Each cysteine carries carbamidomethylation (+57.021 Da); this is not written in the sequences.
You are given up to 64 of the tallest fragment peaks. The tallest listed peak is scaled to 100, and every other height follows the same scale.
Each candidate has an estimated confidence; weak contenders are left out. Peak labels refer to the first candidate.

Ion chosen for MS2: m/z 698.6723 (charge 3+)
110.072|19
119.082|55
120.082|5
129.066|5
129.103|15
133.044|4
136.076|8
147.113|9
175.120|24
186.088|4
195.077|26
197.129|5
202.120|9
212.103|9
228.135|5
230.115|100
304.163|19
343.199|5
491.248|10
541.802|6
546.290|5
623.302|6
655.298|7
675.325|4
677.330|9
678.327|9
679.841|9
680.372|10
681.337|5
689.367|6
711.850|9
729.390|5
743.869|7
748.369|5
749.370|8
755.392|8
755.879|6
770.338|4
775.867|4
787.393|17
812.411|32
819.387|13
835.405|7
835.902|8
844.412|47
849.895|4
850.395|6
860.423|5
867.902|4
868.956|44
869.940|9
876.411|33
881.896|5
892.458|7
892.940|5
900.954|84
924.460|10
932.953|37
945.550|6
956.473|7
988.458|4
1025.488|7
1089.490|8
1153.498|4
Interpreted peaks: 175.120: y1, 304.163: y2, 546.290: y4, 1153.498: y9, 655.298: y10^2+, 775.867: y12^2+, 819.387: y13^2+, 876.411: y14^2+, 932.953: y15^2+, 230.115: b2, 343.199: b3, 1089.490: y9-CH4SO, 623.302: y10-CH4SO^2+, 743.869: y12-CH4SO^2+, 787.393: y13-CH4SO^2+, 844.412: y14-CH4SO^2+, 867.902: y14-NH3^2+, 900.954: y15-CH4SO^2+, 212.103: b2-H2O, 202.120: a2
Suggested sequence: TQINSQLRPM[+15.9949]M[+15.9949]SELEER
Posterior probability: 99%
Other candidates: nothing close
Modified residues: oxidation on M10 and oxidation on M11 | Molecular formula: C84H144N26O32S2 | Precursor error: +3.3 ppm | Intensity explained: 50% | Bond coverage: 9 of 16 | From protein: Laminin subunit gamma-2 (LAMC2, Q13753) | Location: 1132-1148 | Organism: Homo sapiens

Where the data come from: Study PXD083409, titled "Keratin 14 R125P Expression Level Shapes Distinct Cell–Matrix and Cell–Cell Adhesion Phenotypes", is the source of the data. Source organism: Homo sapiens. Sample conditions: material: integrin adhesion complexes from keratinocytes; time: 72 h culture; extract: DTBP-crosslinked integrin adhesion complex isolation, in-gel trypsin digestion. Digestion protease: trypsin. The experiment used Q Exactive HF as its mass spectrometer.